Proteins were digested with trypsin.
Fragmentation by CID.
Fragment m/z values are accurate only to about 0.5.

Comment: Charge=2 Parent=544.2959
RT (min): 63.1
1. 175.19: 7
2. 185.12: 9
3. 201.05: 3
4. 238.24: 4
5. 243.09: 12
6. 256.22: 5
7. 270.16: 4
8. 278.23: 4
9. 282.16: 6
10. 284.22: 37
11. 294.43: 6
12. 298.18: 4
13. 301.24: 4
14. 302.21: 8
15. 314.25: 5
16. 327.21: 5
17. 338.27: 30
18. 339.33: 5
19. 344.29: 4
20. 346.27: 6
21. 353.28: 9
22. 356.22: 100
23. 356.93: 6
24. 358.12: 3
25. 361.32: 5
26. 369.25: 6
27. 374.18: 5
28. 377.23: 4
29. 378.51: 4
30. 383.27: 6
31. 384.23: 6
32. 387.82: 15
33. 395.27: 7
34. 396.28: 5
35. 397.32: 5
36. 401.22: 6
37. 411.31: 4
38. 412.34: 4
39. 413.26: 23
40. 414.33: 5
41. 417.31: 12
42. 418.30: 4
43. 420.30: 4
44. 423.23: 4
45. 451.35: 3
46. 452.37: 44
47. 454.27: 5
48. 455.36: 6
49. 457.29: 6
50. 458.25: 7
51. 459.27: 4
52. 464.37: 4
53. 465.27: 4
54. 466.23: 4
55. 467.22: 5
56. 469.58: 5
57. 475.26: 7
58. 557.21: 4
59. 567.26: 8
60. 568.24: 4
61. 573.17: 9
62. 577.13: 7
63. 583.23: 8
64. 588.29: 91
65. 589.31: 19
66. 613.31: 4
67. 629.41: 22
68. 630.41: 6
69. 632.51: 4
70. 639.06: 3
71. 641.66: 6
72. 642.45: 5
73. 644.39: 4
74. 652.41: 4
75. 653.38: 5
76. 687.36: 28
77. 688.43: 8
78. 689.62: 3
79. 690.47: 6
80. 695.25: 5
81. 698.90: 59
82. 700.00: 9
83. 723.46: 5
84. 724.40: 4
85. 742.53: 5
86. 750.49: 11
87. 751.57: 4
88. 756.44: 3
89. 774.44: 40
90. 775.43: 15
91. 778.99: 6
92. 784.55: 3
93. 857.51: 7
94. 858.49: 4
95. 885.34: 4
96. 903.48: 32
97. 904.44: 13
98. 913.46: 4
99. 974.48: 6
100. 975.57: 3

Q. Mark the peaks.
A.
175.19: y1
185.12: b2
314.25: b3
338.27: y2
383.27: b4-H2O
387.82: y6²⁺
401.22: b4
452.37: y7²⁺
458.25: y3-NH3
475.26: y3
588.29: y4
589.31: y4+i
613.31: b6
687.36: y5
688.43: y5+i
750.49: b7
751.57: b7+i
756.44: y6-H2O
774.44: y6
775.43: y6+i
903.48: y7
904.44: y7+i
913.46: b8
974.48: y8
975.57: y8+i

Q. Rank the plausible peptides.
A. LAESVLHYR
Confidence: 0.99
Other possibilities: none in contention

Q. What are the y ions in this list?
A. y1, y2, y3, y4, y5, y6, y7 and y8.

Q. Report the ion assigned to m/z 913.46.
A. The annotation at m/z 913.46 is b8, which stands for the first 8 residues (LAESVLHY), charge 1+.